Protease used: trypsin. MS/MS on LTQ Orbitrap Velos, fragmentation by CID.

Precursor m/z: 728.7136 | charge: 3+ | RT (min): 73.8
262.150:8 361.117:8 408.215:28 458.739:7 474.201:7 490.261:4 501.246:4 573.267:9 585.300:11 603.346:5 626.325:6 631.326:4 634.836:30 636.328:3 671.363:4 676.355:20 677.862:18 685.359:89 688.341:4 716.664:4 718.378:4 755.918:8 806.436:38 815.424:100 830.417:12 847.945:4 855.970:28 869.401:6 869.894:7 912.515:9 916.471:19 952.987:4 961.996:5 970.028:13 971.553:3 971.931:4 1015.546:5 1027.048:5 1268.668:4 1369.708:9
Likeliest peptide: MNDLVTRPIEVTPDIIDSR - high, 99%
Modified residues: none
Elemental formula: C93H158N26O32S
Intensity explained: 92%
Backbone bonds with an ion: 14 of 18
Neutral mass: 2183.119 Da
Stretches of unproven order: P8-E10, I16-D17, S18-R19
Fragment annotation:
262.150 → y2
361.117 → b3
408.215 → y7++
458.739 → y8++
474.201 → b4
490.261 → y4
573.267 → b5
585.300 → b10++
603.346 → y5
626.325 → b11-NH3++
634.836 → b11++
676.355 → b12-H2O++
677.862 → y12++
685.359 → b12++
718.378 → y6
755.918 → y13++
806.436 → y14++
815.424 → y7
830.417 → b7
847.945 → b15++
855.970 → y15++
912.515 → y16++
916.471 → y8
952.987 → b17-H2O++
961.996 → b17++
970.028 → y17++
1015.546 → y9
1027.048 → y18++
1268.668 → b11
1369.708 → b12